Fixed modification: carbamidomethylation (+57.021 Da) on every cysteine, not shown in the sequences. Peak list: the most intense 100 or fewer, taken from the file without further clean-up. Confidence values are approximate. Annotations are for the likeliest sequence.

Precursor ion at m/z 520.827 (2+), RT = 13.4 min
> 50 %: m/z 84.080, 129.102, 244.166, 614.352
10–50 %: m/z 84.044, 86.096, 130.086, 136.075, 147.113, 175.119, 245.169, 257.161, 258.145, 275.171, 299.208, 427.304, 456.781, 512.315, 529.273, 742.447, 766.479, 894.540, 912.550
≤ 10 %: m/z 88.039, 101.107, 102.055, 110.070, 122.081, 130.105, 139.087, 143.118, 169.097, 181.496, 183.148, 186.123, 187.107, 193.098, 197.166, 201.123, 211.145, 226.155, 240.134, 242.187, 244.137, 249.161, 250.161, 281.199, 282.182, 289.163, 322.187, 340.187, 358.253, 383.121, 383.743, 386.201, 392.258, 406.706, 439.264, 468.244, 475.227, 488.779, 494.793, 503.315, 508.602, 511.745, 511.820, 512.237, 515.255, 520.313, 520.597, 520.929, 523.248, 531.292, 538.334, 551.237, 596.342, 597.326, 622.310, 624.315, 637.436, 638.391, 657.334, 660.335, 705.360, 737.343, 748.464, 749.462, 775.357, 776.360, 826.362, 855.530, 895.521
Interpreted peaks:
mz,ion
129.102,y1-H2O
84.080,imm. K-NH3
614.352,y5
512.315,precursor-NH3++
147.113,y1
912.550,y8
766.479,b7
130.086,y1-NH3
427.304,b4
275.171,y2
258.145,y2-NH3
894.540,b8
742.447,y6
456.781,y8++
86.096,imm. L/I
257.161,y2-H2O
299.208,b3
84.044,imm. E-H2O
511.820,precursor-H2O++
226.155,int. KP
340.187,int. PLE
596.342,y5-H2O
855.530,y7
468.244,int. PLEQ
748.464,b7-H2O
281.199,b3-H2O
386.201,y3-H2O
895.521,y8-NH3
597.326,y5-NH3
183.148,int. PL-CO
102.055,imm. E
749.462,b7-H2O M+1
186.123,b2
211.145,int. PL
383.743,b7++
637.436,b6
439.264,b8-NH3++
282.182,b3-NH3
169.097,b2-NH3
242.187,int. LK
130.105,y1-H2O M+1
101.107,a1
Best candidate: KGLKPLEQK (confident, 99%)
Monoisotopic mass: 1039.6390 Da | Cleavages seen: 7 of 8 | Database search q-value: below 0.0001 | Species: Pisum sativum | Observed mass: 1039.639 Da | Order taken from the database: P5-L6

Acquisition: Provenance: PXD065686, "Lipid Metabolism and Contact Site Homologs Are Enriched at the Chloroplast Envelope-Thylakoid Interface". The origin of the sample is Lathyrus oleraceus. Experimental condition: material: chloroplast membrane fraction; extract: sucrose gradient membrane fraction, in-gel tryptic digest. The proteins had been digested by trypsin. Tandem mass spectra were obtained on Orbitrap Eclipse.